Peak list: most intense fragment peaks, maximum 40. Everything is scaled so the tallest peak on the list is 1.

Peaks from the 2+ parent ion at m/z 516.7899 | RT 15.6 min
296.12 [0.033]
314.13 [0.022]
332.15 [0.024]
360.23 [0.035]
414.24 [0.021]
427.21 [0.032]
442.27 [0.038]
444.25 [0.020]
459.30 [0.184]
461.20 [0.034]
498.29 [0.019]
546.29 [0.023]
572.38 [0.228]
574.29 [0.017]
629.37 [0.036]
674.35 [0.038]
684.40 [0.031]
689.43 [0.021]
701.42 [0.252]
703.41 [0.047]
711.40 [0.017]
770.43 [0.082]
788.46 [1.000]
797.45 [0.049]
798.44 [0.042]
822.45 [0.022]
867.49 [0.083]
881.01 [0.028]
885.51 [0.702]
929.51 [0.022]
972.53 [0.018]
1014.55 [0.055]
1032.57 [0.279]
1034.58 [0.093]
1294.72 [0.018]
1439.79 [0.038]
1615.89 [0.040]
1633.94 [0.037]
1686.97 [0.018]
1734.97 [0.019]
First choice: FPSEIVGKR
Posterior probability: 99%
Lower-ranked matches: n/a
Modifications: none; Calculated mass: 1031.5764 Da; Mass error: -10.8 ppm; Intensity explained: 79%; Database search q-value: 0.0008; Organism: Homo sapiens; Neutral mass: 1031.565 Da; Stretches of unproven order: G7-R9
Marked peaks:
360.23  y3
459.30  y4
572.38  y5
701.42  y6
788.46  y7
885.51  y8
332.15  b3
461.20  b4
574.29  b5
442.27  y4-NH3
684.40  y6-NH3
867.49  y8-H2O
546.29  a5
1032.57  p
296.12  int(PSE-H2O)
314.13  int(PSE)
427.21  int(PSEI)

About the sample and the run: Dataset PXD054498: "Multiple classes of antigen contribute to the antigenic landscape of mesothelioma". Organism(s): Homo sapiens. The experiment did not involve protease digestion of the sample. MS instrument: Bruker Daltonics timsTOF series.